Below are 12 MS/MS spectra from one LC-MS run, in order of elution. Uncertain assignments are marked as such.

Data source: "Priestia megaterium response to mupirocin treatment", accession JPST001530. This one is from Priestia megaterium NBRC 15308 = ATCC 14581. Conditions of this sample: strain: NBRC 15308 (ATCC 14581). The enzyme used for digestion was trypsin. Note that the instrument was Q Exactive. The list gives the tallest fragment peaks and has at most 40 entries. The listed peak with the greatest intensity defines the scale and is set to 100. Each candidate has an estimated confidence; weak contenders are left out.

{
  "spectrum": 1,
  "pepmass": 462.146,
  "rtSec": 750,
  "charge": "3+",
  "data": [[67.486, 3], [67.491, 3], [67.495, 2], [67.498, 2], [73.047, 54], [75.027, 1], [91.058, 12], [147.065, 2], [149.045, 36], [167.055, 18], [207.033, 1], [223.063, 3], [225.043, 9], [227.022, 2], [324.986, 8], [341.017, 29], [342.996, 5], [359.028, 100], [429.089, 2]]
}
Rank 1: unknown
Precursor neutral mass: 1383.416 Da

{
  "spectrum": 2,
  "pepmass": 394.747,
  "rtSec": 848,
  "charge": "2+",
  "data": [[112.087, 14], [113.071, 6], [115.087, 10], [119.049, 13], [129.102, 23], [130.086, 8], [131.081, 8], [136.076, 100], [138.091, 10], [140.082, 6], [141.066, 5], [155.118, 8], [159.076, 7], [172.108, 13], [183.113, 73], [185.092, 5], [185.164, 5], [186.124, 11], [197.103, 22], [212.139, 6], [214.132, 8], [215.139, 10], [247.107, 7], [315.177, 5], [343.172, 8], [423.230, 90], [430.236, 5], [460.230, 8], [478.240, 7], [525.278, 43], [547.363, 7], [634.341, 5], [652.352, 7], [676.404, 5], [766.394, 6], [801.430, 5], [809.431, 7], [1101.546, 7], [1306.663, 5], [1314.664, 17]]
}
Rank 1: IELTGKK
Assignment confidence: 0.40
Precursor neutral mass: 787.479 Da
Fragment ions:
129.102 y1-18
130.086 y1-17
215.139 a2

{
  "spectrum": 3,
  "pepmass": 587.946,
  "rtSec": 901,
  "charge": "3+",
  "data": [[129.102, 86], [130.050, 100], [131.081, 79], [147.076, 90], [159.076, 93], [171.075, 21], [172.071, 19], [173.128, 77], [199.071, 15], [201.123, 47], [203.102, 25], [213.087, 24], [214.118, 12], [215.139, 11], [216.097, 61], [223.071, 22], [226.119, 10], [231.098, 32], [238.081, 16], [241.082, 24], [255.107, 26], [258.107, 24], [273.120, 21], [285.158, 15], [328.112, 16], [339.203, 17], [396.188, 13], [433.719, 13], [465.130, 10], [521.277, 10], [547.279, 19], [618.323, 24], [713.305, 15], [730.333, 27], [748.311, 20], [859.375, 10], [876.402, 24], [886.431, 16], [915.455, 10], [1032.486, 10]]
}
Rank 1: TGNTELNGVKKDDNEQ
Assignment confidence: 0.90
Modified residues: none; Explained intensity: 61%; Precursor neutral mass: 1760.816 Da; Order not shown by the fragments: T1-G2, T4-N7, G8-V9, K11-E15
Fragment ions:
130.050 y1-17
131.081 a2
147.076 y1
159.076 b2
172.071 GN internal
203.102 TE-28 internal
213.087 TE-18 internal
216.097 NT internal
231.098 TE internal
255.107 b3-18
258.107 y2-18
273.120 b3
285.158 LNG internal
713.305 b7-17
730.333 b7
748.311 y6
859.375 y7-17
876.402 y7
886.431 b9
1032.486 y9

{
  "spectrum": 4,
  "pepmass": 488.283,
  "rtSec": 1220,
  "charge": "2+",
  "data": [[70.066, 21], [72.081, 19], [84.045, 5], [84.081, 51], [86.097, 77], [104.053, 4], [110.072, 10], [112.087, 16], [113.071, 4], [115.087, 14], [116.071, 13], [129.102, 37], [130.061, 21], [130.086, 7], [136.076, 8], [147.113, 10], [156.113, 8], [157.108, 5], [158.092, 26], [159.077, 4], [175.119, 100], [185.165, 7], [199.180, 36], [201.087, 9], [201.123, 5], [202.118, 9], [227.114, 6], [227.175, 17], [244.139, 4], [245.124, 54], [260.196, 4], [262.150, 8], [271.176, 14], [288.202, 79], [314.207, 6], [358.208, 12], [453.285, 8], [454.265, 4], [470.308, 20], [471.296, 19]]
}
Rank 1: unidentified
Precursor neutral mass: 974.551 Da

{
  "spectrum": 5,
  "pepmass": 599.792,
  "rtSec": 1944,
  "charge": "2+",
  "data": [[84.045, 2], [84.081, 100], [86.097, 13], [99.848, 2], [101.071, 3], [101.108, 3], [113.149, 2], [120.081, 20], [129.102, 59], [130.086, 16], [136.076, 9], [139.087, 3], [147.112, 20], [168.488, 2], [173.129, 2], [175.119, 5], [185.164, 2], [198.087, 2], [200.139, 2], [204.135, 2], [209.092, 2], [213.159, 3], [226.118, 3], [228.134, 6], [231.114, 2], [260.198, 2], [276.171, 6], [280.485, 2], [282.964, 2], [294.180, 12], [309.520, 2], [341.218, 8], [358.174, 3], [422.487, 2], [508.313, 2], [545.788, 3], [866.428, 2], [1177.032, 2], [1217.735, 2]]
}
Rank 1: KNDSMDTIFK
Assignment confidence: 0.85
Modified residues: none; Explained intensity: 77%; Precursor neutral mass: 1197.569 Da; Order not shown by the fragments: K1-D3, S4-D6, T7-I8
Fragment ions:
84.081 imm(K-17)
86.097 imm(L/I)
101.108 a1
120.081 imm(F)
129.102 y1-18
130.086 y1-17
147.112 y1
226.118 b2-17
276.171 y2-18
294.180 y2
358.174 b3
508.313 y4

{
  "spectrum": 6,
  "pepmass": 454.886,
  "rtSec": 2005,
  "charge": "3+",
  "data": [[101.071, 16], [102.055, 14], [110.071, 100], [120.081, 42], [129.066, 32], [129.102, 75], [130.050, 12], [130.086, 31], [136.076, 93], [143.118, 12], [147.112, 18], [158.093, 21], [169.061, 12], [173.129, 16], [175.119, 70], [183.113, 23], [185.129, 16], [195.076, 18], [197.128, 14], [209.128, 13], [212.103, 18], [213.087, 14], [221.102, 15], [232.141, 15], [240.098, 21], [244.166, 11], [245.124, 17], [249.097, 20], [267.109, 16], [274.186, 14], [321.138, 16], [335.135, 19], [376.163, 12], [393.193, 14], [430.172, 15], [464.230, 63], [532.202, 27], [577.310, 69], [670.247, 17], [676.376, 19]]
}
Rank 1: QEYEHVLAMSR
Assignment confidence: 0.95
Modified residues: none; Explained intensity: 61%; Precursor neutral mass: 1361.636 Da; Order not shown by the fragments: Q1-H5, M9-S10
Fragment ions:
101.071 a1
102.055 imm(E)
110.071 imm(H)
136.076 imm(Y)
158.093 y1-17
175.119 y1
185.129 LA internal
240.098 b2-18
245.124 y2-17
249.097 EH-18 internal
267.109 EH internal
335.135 b5-18^2+
376.163 y3-17
393.193 y3
430.172 YEH internal
464.230 y4
532.202 b4-18
577.310 y5
670.247 b5-17
676.376 y6

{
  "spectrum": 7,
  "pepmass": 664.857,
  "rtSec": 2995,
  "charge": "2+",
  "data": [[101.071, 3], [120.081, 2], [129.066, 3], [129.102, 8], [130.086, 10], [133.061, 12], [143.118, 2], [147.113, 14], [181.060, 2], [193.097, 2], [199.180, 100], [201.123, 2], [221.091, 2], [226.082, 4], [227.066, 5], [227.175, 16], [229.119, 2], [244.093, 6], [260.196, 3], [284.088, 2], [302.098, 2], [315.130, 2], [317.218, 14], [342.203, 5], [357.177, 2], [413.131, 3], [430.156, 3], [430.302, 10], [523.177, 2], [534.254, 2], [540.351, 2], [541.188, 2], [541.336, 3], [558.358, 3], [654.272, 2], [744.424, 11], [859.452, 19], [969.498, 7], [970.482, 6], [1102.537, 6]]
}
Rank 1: IIGGIEAM[Oxidation]HMIK
Assignment confidence: 0.25
Could also be: IIGGIEAMHM[Oxidation]IK - 0.10
Same sequence; the site is what is uncertain.
Precursor neutral mass: 1327.699 Da
Fragment ions (first sequence):
129.102 y1-18
130.086 y1-17
147.113 y1
199.180 a2
227.175 b2
260.196 y2
357.177 GGIE internal
970.482 y8-18
1102.537 y10

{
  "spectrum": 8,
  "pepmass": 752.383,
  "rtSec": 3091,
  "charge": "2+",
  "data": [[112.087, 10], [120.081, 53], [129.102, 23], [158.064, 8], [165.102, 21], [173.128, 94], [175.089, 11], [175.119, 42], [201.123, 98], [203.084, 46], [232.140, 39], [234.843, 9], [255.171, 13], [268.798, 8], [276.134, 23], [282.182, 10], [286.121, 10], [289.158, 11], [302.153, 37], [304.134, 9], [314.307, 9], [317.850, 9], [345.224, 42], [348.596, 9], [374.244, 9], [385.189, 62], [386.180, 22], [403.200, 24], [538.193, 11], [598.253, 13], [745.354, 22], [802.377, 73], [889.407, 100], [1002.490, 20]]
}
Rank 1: TVVCVISGGNNDIGR
Assignment confidence: 0.99
Modified residues: none; Explained intensity: 73%; Precursor neutral mass: 1502.751 Da; Order not shown by the fragments: T1-V2, V3-C4, G9-D12
Fragment ions:
112.087 imm(R-17)
173.128 a2
175.089 VC-28 internal
175.119 y1
201.123 b2
203.084 VC internal
232.140 y2
282.182 b3-18
302.153 VVC internal
345.224 y3
385.189 b4-18
403.200 b4
745.354 y7
802.377 y8
889.407 y9
1002.490 y10

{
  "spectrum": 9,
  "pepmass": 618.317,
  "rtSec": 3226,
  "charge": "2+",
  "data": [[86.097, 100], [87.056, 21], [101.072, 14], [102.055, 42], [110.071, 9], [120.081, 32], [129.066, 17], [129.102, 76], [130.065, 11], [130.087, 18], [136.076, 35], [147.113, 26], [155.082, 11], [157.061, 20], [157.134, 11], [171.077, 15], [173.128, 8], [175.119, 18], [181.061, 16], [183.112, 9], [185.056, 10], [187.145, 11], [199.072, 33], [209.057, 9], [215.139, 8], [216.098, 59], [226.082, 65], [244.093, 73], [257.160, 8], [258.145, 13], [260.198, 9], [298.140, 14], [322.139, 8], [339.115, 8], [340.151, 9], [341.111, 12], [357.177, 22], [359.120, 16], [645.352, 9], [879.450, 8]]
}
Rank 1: NEISFLEQQK
Assignment confidence: 0.60
Precursor neutral mass: 1234.619 Da
Fragment ions:
86.097 imm(L/I)
87.056 a1
101.072 imm(Q)
102.055 imm(E)
120.081 imm(F)
129.102 y1-18
130.087 y1-17
147.113 y1
216.098 a2
226.082 b2-18
244.093 b2
257.160 y2-18
258.145 y2-17
340.151 b3-17
357.177 b3
645.352 y5
879.450 y7

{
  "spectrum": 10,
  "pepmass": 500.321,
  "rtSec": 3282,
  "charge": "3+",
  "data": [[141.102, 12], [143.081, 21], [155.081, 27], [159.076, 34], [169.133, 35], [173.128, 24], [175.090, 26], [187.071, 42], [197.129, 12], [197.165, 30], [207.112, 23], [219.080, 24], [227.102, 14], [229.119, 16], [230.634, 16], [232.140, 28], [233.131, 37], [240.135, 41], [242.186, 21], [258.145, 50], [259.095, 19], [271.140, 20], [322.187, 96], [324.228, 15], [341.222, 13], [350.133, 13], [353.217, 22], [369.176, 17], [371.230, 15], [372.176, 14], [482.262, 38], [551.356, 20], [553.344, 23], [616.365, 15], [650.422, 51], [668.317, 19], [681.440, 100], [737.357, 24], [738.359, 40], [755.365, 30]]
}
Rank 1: no peptide assigned
Precursor neutral mass: 1497.941 Da

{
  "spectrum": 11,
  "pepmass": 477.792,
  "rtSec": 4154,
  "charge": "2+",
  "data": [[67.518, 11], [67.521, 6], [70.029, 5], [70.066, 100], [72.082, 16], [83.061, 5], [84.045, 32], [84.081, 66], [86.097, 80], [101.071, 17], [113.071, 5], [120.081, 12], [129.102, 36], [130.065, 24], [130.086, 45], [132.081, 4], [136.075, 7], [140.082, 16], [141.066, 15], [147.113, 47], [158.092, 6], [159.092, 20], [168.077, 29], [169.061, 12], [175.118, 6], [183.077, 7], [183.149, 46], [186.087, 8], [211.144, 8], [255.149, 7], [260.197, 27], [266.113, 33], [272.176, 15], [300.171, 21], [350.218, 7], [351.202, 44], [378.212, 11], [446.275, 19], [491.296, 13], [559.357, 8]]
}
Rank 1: QGPIIWLK
Assignment confidence: 0.90
Modified residues: none; Explained intensity: 78%; Precursor neutral mass: 953.569 Da; Order not shown by the fragments: Q1-G2, P3-I4
Fragment ions:
70.066 imm(P)
84.045 imm(Q-17)
84.081 imm(K-17)
86.097 imm(L/I)
101.071 a1
129.102 y1-18
130.086 y1-17
147.113 y1
158.092 a2
159.092 imm(W)
168.077 b2-18
169.061 b2-17
183.149 PI-28 internal
186.087 b2
211.144 PI internal
260.197 y2
266.113 b3-17
272.176 IW-28 internal
300.171 IW internal
378.212 b4-18
446.275 y3
491.296 b5-18
559.357 y4

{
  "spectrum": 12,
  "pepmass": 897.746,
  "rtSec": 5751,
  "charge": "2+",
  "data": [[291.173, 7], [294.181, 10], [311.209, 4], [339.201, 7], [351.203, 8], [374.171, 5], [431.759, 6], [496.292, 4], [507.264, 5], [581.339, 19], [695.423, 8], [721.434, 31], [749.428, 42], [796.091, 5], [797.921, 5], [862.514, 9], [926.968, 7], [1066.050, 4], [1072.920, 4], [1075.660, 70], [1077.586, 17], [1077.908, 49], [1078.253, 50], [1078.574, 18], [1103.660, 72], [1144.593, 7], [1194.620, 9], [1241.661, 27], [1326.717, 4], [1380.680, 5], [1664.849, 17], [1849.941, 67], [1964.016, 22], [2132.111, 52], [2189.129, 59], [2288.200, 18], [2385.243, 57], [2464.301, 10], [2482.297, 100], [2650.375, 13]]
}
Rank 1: unknown
Precursor neutral mass: 1793.477 Da